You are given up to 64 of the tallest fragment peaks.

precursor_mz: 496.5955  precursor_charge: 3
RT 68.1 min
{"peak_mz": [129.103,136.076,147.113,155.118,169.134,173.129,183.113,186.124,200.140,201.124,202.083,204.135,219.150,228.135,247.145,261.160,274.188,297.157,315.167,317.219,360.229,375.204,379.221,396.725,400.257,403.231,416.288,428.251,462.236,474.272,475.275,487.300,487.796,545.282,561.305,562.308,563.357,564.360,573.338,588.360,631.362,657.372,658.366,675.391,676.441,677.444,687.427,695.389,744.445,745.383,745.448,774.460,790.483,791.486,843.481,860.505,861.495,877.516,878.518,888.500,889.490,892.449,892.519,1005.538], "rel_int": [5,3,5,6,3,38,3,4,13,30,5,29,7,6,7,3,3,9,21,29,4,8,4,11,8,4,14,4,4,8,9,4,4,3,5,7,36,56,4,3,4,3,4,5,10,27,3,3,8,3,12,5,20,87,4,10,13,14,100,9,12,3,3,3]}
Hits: {"LMTHLFGDGLEVR": "90%"}
Modified residues: none
Calculated monoisotopic mass: 1486.7602 Da
Precursor error: +3.0 ppm
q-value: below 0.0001
Order not fixed by the main ion series: L1-H4, G7-D8, G9-L10, V12-R13
Peak identities:
274.188,y2
403.231,y3
573.338,y5
745.383,y7
892.449,y8
1005.538,y9
Probably mixed in: LSNIFVIGK (2+, m/z 495.80): y1 147.113, b2 201.124, y2 204.135, b3 315.167, y3 317.219, y4 416.288, b4 428.251, y5 563.357, y6 676.441, y7 790.483, y8 877.516

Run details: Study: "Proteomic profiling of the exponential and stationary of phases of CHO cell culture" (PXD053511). This sample is of Cricetulus griseus origin. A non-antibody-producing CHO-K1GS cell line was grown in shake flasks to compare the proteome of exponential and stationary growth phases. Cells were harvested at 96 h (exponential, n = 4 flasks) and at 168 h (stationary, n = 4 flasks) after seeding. The sample: strain: CHO-K1GS (non-antibody producing); material: cell pellet; medium: CD FortiCHO with 4 mM L-glutamine; treatment: cycloheximide before harvest; dose: 100 µg/ml for 5 min; time: 96 h (exponential phase). Digestion was done with trypsin. MS2 spectra: HCD, acquired on Orbitrap Eclipse.